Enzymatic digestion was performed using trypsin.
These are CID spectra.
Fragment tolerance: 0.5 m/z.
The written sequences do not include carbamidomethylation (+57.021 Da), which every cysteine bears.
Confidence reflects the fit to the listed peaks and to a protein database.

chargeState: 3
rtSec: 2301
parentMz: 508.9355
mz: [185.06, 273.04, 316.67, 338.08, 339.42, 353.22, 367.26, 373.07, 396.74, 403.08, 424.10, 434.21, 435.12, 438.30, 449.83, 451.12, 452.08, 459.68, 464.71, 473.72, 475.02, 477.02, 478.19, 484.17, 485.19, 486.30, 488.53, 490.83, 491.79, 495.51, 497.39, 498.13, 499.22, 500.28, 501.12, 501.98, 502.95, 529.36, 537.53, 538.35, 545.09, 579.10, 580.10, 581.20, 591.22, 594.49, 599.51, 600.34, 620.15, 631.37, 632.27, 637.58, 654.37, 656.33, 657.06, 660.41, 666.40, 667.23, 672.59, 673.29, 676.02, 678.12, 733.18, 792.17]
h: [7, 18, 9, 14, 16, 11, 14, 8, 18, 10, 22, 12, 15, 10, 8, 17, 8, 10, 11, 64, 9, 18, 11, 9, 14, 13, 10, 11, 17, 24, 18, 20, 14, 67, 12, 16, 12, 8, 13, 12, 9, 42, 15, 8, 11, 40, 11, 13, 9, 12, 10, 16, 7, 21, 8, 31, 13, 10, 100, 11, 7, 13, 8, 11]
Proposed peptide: EGHAPGAINVQIYR
How sure: almost certain
PTMs: none
Precursor mass error: +0.1 ppm
Bond coverage: 7 of 13
Residues the ladder does not order: E1-A7
Annotation: 338.08 y2 | 451.12 y3 | 579.10 y4 | 678.12 y5 | 792.17 y6 | 620.15 b7 | 733.18 b8 | 367.26 b8²⁺ | 424.10 b9²⁺ | 473.72 b10²⁺ | 537.53 b11²⁺ | 594.49 b12²⁺ | 676.02 b13²⁺ | 580.10 y4 M+1